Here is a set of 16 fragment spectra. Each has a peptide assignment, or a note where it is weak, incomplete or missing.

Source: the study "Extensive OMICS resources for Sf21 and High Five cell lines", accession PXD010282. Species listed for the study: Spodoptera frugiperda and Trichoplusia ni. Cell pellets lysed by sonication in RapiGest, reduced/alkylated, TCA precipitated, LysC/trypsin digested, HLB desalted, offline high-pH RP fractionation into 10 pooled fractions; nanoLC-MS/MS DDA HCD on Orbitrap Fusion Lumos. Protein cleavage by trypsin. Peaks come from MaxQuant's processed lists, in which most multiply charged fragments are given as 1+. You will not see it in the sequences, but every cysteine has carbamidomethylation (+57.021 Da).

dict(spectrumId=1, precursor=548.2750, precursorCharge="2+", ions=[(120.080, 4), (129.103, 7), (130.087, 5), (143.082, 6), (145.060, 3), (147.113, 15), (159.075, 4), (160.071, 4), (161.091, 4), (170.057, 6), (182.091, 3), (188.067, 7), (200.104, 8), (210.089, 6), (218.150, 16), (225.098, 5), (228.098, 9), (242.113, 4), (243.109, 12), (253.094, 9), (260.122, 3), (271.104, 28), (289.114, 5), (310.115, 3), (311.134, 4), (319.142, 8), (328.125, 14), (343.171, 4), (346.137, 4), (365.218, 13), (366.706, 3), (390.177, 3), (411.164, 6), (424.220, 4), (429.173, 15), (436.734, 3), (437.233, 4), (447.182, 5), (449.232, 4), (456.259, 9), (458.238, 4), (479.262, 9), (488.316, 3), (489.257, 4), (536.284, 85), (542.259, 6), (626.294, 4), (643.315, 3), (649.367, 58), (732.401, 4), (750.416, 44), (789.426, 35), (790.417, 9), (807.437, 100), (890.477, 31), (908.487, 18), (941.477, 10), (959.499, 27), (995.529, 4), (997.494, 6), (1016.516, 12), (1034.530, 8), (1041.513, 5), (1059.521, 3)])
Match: (+43.01)-GSTGTLGNFAK (90%)
Elemental formula: C46H74N14O17
Cleavages seen: 9 of 10
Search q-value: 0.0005
Order not shown by the fragments: G1-S2
Identified fragments: 807.44 is y8; 536.28 is y5; 649.37 is y6; 750.42 is y7; 789.43 is y8-H2O; 890.48 is y9-H2O; 271.10 is b3-H2O; 908.49 is y9; 218.15 is y2; 147.11 is y1; 429.17 is b5-H2O; 328.13 is b4-H2O; 365.22 is y3; 479.26 is y4; 790.42 is y8-NH3; 319.14 is internal-GNF; 188.07 is b2; 129.10 is y1-H2O; 170.06 is b2-H2O; 542.26 is b6-H2O; 130.09 is y1-NH3; 447.18 is b5; 289.11 is b3; 732.40 is y7-H2O; 159.08 is internal-TG; 160.07 is a2; 120.08 is imm F; 346.14 is b4; 489.26 is y10-H2O²⁺; 366.71 is y7-H2O²⁺; 390.18 is internal-GNFA

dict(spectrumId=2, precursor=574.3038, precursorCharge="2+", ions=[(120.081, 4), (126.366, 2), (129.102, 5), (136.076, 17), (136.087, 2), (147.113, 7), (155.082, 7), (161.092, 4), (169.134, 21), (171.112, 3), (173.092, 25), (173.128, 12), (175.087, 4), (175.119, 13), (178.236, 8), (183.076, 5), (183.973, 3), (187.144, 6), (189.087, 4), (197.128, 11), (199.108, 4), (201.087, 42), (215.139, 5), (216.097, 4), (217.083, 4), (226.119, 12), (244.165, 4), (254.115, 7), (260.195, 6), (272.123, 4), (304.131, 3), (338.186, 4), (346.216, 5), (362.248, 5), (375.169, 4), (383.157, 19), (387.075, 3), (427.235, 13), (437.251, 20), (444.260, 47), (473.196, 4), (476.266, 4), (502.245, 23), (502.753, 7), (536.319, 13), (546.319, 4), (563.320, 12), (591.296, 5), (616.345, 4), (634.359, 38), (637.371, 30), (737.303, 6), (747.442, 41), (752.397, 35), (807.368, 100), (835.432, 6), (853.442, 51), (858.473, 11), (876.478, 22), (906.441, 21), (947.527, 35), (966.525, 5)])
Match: EAAELATW(+15.99)IK (75%)
Identified fragments: 444.26 is y3-H2O; 201.09 is b2; 747.44 is y6; 634.36 is y5; 947.53 is y8; 173.09 is a2; 876.48 is y7; 383.16 is b4-H2O; 563.32 is y4; 858.47 is y7-H2O; 147.11 is y1; 254.12 is b3-H2O; 260.20 is y2; 129.10 is y1-H2O; 183.08 is b2-H2O; 616.35 is y5-H2O; 272.12 is b3; 375.17 is internal-ATW(+15.99)

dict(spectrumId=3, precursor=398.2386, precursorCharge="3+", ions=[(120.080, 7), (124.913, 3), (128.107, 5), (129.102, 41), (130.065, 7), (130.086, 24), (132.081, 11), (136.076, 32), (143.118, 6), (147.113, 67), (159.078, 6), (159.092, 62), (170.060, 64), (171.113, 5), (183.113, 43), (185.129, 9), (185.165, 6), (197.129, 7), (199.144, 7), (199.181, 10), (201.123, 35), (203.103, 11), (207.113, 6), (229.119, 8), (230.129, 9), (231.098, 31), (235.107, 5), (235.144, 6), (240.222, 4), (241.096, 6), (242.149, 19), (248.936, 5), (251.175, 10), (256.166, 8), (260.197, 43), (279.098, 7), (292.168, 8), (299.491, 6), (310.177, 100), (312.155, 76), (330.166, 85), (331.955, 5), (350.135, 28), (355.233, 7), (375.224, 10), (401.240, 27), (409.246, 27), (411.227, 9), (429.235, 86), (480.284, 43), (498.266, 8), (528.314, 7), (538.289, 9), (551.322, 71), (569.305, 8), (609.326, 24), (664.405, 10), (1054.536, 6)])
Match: VTEVVLAAVYK at M+1 (99%)
Elemental formula: C56H94N12O16
Cleavages seen: 9 of 10
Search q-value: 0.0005
Order not shown by the fragments: V1-T2
Identified fragments: 310.18 is y2; 429.24 is b4; 330.17 is b3; 312.16 is b3-H2O; 551.32 is y5; 147.11 is y1; 480.28 is y4; 183.11 is b2-H2O; 129.10 is y1-H2O; 201.12 is b2; 136.08 is imm Y; 231.10 is internal-TE; 409.25 is y3; 401.24 is a4; 130.09 is y1-NH3; 242.15 is internal-AAV; 203.10 is internal-TE-CO; 664.41 is y6; 411.23 is b4-H2O; 185.13 is internal-LA; 292.17 is y2-H2O; 229.12 is internal-EV; 256.17 is internal-LAA; 355.23 is internal-VLAA; 199.14 is internal-VV; 143.12 is internal-AV-CO; 171.11 is internal-AV

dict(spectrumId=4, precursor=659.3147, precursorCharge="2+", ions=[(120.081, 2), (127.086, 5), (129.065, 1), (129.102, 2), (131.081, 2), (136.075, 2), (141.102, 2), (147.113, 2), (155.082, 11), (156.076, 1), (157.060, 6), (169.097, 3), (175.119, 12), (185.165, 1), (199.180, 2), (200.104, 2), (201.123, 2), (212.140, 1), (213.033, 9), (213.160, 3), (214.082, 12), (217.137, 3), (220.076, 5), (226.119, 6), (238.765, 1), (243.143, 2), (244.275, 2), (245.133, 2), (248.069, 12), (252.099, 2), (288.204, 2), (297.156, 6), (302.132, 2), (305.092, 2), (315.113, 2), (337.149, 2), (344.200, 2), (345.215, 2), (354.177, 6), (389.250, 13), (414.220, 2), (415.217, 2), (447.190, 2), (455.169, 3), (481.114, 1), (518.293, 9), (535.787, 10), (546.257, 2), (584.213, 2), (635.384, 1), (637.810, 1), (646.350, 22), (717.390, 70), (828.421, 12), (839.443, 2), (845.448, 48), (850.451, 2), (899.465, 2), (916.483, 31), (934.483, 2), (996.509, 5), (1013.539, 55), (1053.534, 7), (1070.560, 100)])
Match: SCGPAQAQETLR (99%)
Elemental formula: C52H88N18O20S
Cleavages seen: 10 of 11
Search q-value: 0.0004
Order not shown by the fragments: S1-C2
Identified fragments: 1070.56 is y10; 717.39 is y6; 1013.54 is y9; 845.45 is y7; 916.48 is y8; 646.35 is y5; 389.25 is y3; 175.12 is y1; 248.07 is b2; 828.42 is y7-NH3; 155.08 is internal-GP; 535.79 is y10²⁺; 518.29 is y4; 1053.53 is y10-NH3; 226.12 is internal-GPA; 354.18 is internal-GPAQ; 297.16 is internal-PAQ; 127.09 is internal-GP-CO; 220.08 is a2; 996.51 is y9-NH3; 169.10 is internal-PA; 455.17 is b5-H2O; 315.11 is internal-CGP; 899.47 is y8-NH3; 141.10 is internal-PA-CO; 584.21 is b6-NH3; 305.09 is b3; 288.20 is y2; 414.22 is y7-H2O²⁺; 200.10 is internal-AQ

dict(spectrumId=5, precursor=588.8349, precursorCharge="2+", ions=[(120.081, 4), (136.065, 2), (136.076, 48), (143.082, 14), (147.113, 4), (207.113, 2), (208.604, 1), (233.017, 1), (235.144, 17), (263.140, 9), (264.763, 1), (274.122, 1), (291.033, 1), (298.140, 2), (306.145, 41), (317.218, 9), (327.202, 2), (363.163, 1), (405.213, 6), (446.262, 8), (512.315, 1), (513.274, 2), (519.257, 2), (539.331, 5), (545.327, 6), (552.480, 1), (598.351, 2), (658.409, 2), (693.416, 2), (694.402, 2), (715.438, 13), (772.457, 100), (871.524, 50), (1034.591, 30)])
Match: (+43.01)-VYVGGLVEGIK (85%)
Elemental formula: C54H89N13O16
Cleavages seen: 9 of 10
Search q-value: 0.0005
Order not shown by the fragments: G9-I10
Identified fragments: 772.46 is y8; 871.52 is y9; 136.08 is imm Y; 306.15 is b2; 1034.59 is y10; 235.14 is internal-YV-CO; 143.08 is b1; 715.44 is y7; 263.14 is internal-YV; 317.22 is y3; 446.26 is y4; 545.33 is y5; 405.21 is b3; 147.11 is y1; 658.41 is y6; 327.20 is internal-VGGL; 519.26 is b5

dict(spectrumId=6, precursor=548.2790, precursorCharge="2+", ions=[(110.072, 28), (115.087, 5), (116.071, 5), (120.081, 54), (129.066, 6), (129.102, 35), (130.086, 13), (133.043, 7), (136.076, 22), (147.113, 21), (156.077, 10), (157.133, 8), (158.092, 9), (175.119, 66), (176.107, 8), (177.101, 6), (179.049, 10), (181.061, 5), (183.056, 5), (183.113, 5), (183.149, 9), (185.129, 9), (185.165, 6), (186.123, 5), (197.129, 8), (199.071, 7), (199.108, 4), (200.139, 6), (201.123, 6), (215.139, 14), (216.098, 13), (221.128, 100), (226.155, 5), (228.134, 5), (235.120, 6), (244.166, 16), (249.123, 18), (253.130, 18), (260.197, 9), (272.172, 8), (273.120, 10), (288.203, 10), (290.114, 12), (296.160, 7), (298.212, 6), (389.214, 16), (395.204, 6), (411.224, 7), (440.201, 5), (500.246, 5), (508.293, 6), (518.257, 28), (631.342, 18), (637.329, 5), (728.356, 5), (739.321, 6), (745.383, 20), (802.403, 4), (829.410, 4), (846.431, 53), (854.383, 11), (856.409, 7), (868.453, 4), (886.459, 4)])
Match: TFTNIEVDR at M+1 (99%)
Elemental formula: C47H75N13O17
Cleavages seen: 6 of 8
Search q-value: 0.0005
Taxon: Spodoptera frugiperda
Order not shown by the fragments: T1-F2, V7-D8
Identified fragments: 221.13 is a2; 175.12 is y1; 120.08 is imm F; 846.43 is y7; 518.26 is y4; 745.38 is y6; 249.12 is b2; 631.34 is y5; 389.21 is y3; 216.10 is internal-TN; 273.12 is y2-NH3; 158.09 is y1-NH3; 200.14 is internal-NI-CO; 728.36 is y6-NH3; 228.13 is internal-NI; 500.25 is y4-H2O; 829.41 is y7-NH3

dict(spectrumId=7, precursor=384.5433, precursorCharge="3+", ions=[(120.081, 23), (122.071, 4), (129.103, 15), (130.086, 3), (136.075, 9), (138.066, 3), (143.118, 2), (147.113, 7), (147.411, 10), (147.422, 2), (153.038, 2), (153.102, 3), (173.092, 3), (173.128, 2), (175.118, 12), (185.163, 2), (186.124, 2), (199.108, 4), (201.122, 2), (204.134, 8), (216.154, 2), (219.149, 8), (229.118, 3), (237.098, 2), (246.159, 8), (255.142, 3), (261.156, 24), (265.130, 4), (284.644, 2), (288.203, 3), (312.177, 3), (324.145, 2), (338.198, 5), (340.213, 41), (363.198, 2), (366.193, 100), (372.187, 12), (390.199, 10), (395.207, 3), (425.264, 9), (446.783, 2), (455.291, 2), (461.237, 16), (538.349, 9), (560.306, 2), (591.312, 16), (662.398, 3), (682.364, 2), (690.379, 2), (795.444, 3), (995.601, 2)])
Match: KFSIDVAEGGK at M+1 (99%)
Elemental formula: C51H83N13O17
Cleavages seen: 7 of 10
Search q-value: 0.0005
Order not shown by the fragments: K1-S3, I4-D5
Identified fragments: 261.16 is y3; 120.08 is imm F; 591.31 is b5; 461.24 is y5; 129.10 is y1-H2O; 372.19 is y4-H2O; 390.20 is y4; 204.13 is y2; 147.11 is y1; 130.09 is y1-NH3; 690.38 is b6; 560.31 is y6; 363.20 is b3; 186.12 is y2-H2O

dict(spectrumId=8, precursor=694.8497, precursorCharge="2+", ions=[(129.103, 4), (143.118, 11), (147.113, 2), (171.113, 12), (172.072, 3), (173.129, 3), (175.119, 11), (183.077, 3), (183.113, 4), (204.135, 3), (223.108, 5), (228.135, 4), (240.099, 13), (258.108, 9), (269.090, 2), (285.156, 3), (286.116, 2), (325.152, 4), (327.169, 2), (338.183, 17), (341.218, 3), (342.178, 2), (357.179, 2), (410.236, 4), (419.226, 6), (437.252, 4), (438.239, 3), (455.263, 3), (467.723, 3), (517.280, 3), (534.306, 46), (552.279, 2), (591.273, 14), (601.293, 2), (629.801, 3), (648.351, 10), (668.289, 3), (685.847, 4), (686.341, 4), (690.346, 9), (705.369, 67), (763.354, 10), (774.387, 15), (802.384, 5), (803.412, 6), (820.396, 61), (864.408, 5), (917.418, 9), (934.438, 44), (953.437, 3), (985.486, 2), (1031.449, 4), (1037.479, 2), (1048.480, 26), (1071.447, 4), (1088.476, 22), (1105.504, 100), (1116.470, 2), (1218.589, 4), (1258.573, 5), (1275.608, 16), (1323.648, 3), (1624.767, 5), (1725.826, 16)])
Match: IGIGNNN(+0.98)GNPVYR (99%)
Elemental formula: C59H93N19O20
Cleavages seen: 12 of 12
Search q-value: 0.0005
Order not shown by the fragments: none
Identified fragments: 1105.50 is y10; 705.37 is y6; 820.40 is y7; 534.31 is y4; 934.44 is y8; 1048.48 is y9; 1088.48 is y10-NH3; 338.18 is y2; 1275.61 is y12; 171.11 is b2; 175.12 is y1; 143.12 is a2; 648.35 is y5; 917.42 is y8-NH3; 1258.57 is y12-NH3; 1218.59 is y11; 1031.45 is y9-NH3; 228.14 is internal-GIG; 686.34 is p-NH3²⁺; 437.25 is y3; 685.85 is p-H2O²⁺; 517.28 is y4-NH3; 467.72 is y8²⁺; 172.07 is internal-GN; 438.24 is b5-NH3; 341.22 is b4; 455.26 is b5; 629.80 is y12-NH3²⁺; 285.16 is internal-IGN; 286.12 is internal-GNN; 342.18 is internal-GIGN; 552.28 is b6-NH3

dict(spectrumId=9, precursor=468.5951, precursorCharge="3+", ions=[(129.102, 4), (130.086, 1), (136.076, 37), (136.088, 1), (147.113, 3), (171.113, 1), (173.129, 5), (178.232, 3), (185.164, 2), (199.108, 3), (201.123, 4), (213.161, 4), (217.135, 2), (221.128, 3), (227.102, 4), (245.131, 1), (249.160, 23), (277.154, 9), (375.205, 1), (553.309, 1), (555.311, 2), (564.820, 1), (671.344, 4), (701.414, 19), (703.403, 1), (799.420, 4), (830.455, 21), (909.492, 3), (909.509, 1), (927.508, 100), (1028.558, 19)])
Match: YLVTPEGLRPMK (99%)
Elemental formula: C64H106N16O17S
Cleavages seen: 7 of 11
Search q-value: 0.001
Order not shown by the fragments: Y1-L2, G7-R9, P10-M11
Identified fragments: 927.51 is y8; 136.08 is imm Y; 249.16 is a2; 830.46 is y7; 1028.56 is y9; 701.41 is y6; 277.15 is b2; 173.13 is internal-VT-CO; 129.10 is y1-H2O; 213.16 is internal-LV; 227.10 is internal-PE; 201.12 is internal-VT; 199.11 is internal-TP; 909.49 is y8-H2O; 147.11 is y1; 185.16 is internal-LV-CO; 130.09 is y1-NH3; 375.21 is y3; 553.31 is internal-PEGLR; 171.11 is internal-GL

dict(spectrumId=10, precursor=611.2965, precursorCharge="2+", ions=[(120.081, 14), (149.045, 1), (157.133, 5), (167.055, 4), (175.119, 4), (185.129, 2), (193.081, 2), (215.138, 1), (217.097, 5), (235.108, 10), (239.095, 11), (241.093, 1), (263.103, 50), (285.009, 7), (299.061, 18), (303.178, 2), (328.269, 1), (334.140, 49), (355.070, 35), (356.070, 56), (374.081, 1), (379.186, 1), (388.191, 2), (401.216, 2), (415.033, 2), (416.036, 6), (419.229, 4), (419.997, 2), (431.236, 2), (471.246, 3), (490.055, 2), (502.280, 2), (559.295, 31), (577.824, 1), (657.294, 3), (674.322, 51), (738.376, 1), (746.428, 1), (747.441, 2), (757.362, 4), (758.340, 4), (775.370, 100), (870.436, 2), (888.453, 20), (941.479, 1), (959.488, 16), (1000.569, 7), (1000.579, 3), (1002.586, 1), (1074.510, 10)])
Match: FDALTN(+0.98)GAQQR (99%)
Elemental formula: C51H80N16O19
Cleavages seen: 9 of 10
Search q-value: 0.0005
Order not shown by the fragments: G7-A8
Identified fragments: 775.37 is y7; 674.32 is y6; 263.10 is b2; 334.14 is b3; 559.30 is y5; 888.45 is y8; 959.49 is y9; 120.08 is imm F; 235.11 is a2; 1074.51 is y10; 157.13 is internal-AL-CO; 175.12 is y1; 758.34 is y7-NH3; 757.36 is y7-H2O; 657.29 is y6-NH3; 471.25 is y9-H2O²⁺; 303.18 is y2; 431.24 is y3; 185.13 is internal-AL; 870.44 is y8-H2O; 388.19 is y7²⁺; 941.48 is y9-H2O; 379.19 is y7-H2O²⁺; 215.14 is internal-LT

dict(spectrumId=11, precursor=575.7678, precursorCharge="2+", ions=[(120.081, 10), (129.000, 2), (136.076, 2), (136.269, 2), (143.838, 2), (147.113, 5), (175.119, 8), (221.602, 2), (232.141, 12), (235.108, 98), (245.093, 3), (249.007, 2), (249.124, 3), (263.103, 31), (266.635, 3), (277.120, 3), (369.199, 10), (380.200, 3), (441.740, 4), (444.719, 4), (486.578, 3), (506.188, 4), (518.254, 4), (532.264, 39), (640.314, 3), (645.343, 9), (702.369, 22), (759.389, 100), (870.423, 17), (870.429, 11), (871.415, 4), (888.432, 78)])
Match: DFEGGIYHGR (99%)
Elemental formula: C51H71N15O16
Cleavages seen: 9 of 9
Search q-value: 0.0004
Order not shown by the fragments: none
Identified fragments: 759.39 is y7; 235.11 is a2; 888.43 is y8; 532.26 is y4; 263.10 is b2; 702.37 is y6; 870.42 is y8-H2O; 232.14 is y2; 120.08 is imm F; 369.20 is y3; 645.34 is y5; 175.12 is y1; 444.72 is y8²⁺; 518.25 is y9²⁺; 506.19 is b5; 277.12 is internal-FE; 380.20 is y7²⁺; 249.12 is internal-FE-CO; 245.09 is b2-H2O; 136.08 is imm Y

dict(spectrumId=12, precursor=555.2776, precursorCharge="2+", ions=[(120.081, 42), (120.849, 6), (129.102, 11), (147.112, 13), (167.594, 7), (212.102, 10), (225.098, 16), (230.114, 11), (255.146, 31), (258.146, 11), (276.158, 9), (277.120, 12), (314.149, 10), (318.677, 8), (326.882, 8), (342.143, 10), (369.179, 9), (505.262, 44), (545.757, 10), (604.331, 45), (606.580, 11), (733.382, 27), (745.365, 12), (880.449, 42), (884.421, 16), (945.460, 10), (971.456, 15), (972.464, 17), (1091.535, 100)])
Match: QTFEVTQQ(+0.98)K (90%); else QTFEVTQ(+0.98)QK (5%)
Too few site-determining ions to place the modification firmly.
Elemental formula: C48H76N12O18
Cleavages seen: 6 of 8
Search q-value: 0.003
Order not shown by the fragments: Q1-T2, T6-Q7
Identified fragments (top candidate): 604.33 is y5; 505.26 is y4; 120.08 is imm F; 880.45 is y7; 733.38 is y6; 147.11 is y1; 277.12 is internal-FE; 230.11 is b2; 129.10 is y1-H2O; 258.15 is y2-H2O; 212.10 is b2-H2O; 276.16 is y2

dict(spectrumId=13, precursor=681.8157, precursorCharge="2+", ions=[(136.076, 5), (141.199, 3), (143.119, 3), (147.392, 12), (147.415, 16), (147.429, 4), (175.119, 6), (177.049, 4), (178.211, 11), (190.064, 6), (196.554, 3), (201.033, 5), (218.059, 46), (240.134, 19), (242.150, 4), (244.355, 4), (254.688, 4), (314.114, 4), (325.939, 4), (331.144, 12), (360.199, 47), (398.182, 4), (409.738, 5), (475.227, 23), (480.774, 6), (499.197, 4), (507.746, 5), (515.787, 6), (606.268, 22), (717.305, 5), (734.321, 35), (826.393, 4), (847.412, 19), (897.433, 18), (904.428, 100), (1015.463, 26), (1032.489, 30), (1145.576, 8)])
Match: GCLQGLQMN(+0.98)GQR (99%)
Elemental formula: C53H91N19O19S2
Cleavages seen: 9 of 11
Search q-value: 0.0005
Taxon: Trichoplusia ni
Order not shown by the fragments: G1-C2, G10-Q11
Identified fragments: 904.43 is y8; 360.20 is y3; 218.06 is b2; 734.32 is y6; 1032.49 is y9; 1015.46 is y9-NH3; 475.23 is y4; 606.27 is y5; 847.41 is y7; 331.14 is b3; 1145.58 is y10; 190.06 is a2; 175.12 is y1; 717.31 is y6-NH3; 242.15 is internal-LQ; 499.20 is b5-NH3

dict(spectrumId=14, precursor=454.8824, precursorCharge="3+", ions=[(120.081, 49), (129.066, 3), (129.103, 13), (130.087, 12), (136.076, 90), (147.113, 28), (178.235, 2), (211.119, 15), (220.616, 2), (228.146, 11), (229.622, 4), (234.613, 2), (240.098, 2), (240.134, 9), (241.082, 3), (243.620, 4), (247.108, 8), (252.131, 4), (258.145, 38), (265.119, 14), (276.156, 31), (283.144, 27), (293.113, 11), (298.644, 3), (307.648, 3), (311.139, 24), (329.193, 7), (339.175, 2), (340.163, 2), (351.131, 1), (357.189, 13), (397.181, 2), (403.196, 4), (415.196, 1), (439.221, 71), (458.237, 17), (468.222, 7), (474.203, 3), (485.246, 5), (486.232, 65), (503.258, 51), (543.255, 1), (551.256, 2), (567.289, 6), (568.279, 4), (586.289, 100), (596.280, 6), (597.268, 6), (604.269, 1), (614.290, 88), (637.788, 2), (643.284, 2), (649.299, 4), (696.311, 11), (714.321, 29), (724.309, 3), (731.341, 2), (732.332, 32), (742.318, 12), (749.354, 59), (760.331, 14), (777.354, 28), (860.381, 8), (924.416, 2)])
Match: AREEQYFYEK (99%)
Elemental formula: C62H87N15O20
Cleavages seen: 8 of 9
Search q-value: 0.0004
Taxon: Trichoplusia ni
Order not shown by the fragments: A1-R2
Identified fragments: 586.29 is y4; 136.08 is imm Y; 614.29 is b5; 439.22 is y3; 486.23 is b4; 749.35 is y5; 120.08 is imm F; 258.15 is y2-H2O; 732.33 is y5-NH3; 276.16 is y2; 777.35 is b6; 147.11 is y1; 283.14 is internal-YF-CO; 311.14 is internal-YF; 458.24 is a4; 211.12 is b2-NH3; 760.33 is b6-NH3; 265.12 is internal-YE-CO; 357.19 is b3; 129.10 is y1-H2O; 130.09 is y1-NH3; 228.15 is b2; 293.11 is internal-YE; 860.38 is y6-NH3; 329.19 is a3; 468.22 is b4-H2O; 597.27 is b5-NH3; 596.28 is b5-H2O; 243.62 is b4²⁺; 568.28 is y4-H2O; 307.65 is b5²⁺; 474.20 is internal-YFY; 298.64 is b5-H2O²⁺; 637.79 is y9-NH3²⁺; 397.18 is internal-REE-H2O; 924.42 is b7; 234.61 is b4-H2O²⁺; 340.16 is b3-NH3; 731.34 is y5-H2O; 339.18 is b3-H2O; 543.26 is internal-REEQ; 415.20 is internal-REE

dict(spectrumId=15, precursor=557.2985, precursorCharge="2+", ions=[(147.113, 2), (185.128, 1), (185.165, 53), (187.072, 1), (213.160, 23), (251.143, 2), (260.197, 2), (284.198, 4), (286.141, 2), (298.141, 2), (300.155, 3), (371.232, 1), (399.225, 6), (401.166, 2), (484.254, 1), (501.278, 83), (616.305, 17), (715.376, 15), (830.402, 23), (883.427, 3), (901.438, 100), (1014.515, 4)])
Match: VIADVDPATGR (99%)
Elemental formula: C47H80N14O17
Cleavages seen: 6 of 10
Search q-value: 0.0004
Order not shown by the fragments: P7-R11
Identified fragments: 901.44 is y9; 501.28 is y5; 185.17 is a2; 830.40 is y8; 213.16 is b2; 616.31 is y6; 715.38 is y7; 399.23 is b4; 1014.52 is y10; 284.20 is b3; 300.16 is internal-IAD; 883.43 is y9-H2O; 251.14 is y5²⁺; 286.14 is internal-ADV; 401.17 is internal-ADVD; 185.13 is internal-IA; 484.25 is y5-NH3; 187.07 is internal-AD; 371.23 is a4

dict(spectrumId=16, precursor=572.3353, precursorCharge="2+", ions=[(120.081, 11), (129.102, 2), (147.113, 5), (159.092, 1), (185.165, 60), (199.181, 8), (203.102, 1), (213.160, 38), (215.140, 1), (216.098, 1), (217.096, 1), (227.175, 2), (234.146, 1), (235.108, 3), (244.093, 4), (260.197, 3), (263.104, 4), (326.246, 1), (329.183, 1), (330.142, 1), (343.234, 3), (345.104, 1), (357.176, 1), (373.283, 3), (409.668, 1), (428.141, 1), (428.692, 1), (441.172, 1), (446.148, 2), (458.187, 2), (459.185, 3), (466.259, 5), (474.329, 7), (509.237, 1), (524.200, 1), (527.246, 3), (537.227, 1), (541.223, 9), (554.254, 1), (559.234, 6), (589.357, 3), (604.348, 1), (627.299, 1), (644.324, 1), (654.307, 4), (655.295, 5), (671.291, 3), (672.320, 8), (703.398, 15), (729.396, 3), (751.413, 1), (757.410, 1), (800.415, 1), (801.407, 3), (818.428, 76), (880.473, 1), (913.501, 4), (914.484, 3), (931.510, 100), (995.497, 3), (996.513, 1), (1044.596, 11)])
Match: VLLN(+0.98)NDTLLK (99%)
Elemental formula: C51H90N12O17
Cleavages seen: 9 of 9
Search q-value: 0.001
Order not shown by the fragments: none
Identified fragments: 931.51 is y8; 818.43 is y7; 185.17 is a2; 213.16 is b2; 703.40 is y6; 1044.60 is y9; 199.18 is internal-LL-CO; 474.33 is y4; 466.26 is y8²⁺; 147.11 is y1; 913.50 is y8-H2O; 260.20 is y2; 589.36 is y5; 801.41 is y7-NH3; 373.28 is y3; 914.48 is y8-NH3; 458.19 is internal-LN(+0.98)ND; 227.18 is internal-LL; 129.10 is y1-H2O; 800.42 is y7-H2O; 215.14 is internal-TL; 326.25 is b3; 345.10 is internal-N(+0.98)ND